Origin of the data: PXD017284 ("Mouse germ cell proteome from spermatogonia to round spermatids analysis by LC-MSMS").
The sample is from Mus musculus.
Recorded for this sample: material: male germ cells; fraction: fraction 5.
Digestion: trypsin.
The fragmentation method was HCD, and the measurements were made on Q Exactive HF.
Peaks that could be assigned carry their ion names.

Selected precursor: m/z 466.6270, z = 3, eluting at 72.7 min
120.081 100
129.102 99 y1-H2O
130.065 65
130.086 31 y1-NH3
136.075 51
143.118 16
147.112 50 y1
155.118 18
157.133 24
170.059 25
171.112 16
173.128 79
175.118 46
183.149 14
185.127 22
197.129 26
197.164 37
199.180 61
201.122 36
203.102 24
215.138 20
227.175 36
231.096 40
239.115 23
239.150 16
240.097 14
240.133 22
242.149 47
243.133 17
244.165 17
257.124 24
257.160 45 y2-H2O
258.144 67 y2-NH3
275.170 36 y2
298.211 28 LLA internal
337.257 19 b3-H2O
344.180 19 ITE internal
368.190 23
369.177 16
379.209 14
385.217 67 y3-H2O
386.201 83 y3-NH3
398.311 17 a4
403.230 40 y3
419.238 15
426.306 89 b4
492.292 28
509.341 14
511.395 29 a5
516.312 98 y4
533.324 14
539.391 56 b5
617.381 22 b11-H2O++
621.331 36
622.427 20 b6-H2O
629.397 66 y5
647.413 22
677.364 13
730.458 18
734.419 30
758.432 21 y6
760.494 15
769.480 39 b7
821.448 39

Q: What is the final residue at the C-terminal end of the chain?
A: It is lysine (K).

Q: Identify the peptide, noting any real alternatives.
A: KLLAITELLQQK
Reliability: almost certain, 99%